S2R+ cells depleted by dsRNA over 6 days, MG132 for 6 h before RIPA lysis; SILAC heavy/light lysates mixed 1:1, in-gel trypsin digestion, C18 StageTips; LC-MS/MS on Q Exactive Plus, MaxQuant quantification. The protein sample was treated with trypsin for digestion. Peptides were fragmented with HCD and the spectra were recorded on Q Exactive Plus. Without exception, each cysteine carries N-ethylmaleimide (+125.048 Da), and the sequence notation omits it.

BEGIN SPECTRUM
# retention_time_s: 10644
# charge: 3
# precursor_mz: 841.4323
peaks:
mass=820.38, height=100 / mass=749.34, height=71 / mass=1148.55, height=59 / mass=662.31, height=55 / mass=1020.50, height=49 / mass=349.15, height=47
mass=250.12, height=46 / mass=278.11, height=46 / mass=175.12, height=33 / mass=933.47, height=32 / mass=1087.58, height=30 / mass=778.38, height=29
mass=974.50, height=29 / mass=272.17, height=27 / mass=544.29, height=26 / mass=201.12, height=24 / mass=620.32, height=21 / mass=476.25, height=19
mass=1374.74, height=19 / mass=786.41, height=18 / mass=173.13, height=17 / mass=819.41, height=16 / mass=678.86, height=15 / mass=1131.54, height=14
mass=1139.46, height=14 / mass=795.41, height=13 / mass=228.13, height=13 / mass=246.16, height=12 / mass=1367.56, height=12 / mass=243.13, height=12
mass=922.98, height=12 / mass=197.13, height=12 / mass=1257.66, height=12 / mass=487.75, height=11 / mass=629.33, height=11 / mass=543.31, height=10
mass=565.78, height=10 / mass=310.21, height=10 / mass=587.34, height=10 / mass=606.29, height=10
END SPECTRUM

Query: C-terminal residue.
The residue is arginine (R).

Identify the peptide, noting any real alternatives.
KSGSGTM(ox)LPVISTVQSLASGETEAR (prob. 99%)

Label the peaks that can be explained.
175.12 y1+; 246.16 y2+; 476.25 y4+; 662.31 y6+; 749.34 y7+; 820.38 y8+; 933.47 y9+; 1020.50 y10+; 1148.55 y11+; 778.38 b8+; 974.50 b10+; 487.75 b10++; 1087.58 b11+; 544.29 b11++; 1374.74 b14+; 795.41 b16++; 565.78 y11-H2O++; 1257.66 b13-H2O+; 629.33 b13-H2O++; 678.86 b14-H2O++; 786.41 b16-H2O++; 173.13 int. IS-CO; 197.13 int. PV; 201.12 int. IS; 228.13 int. VQ; 310.21 int. LPV

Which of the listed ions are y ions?
y1, y2, y4, y6, y7, y8, y9, y10 and y11.